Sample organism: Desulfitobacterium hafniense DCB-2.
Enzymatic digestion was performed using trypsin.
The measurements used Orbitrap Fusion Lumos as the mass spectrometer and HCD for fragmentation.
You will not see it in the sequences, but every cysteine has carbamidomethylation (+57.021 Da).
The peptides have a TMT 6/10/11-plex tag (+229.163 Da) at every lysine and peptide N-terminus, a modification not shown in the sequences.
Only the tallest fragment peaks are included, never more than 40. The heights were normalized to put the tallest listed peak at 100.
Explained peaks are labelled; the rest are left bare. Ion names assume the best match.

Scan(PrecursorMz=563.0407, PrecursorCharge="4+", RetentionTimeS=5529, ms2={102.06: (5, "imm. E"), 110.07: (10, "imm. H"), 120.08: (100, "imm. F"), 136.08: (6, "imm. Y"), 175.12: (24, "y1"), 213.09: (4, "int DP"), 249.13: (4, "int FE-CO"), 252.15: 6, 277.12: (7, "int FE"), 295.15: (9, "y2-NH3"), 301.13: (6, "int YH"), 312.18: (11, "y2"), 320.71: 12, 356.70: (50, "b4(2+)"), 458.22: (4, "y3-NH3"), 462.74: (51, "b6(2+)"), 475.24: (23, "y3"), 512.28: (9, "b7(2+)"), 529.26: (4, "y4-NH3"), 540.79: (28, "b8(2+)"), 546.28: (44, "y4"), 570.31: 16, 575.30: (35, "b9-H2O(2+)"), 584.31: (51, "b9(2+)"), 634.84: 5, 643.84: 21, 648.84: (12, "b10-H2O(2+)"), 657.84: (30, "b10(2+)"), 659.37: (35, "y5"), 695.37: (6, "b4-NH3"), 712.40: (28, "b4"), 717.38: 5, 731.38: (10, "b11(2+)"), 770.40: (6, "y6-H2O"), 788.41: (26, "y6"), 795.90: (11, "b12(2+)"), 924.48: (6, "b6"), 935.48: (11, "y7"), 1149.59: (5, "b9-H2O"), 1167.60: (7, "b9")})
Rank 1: RPNDPDVGSFFELAYHR, 0.99
Error: +4.8 ppm
Bonds covered: 12 of 16
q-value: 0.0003
Protein match: HEPN domain protein (Dhaf_4163, B8FTS9)
Position in protein: 3-19
Measured neutral mass: 2248.134 Da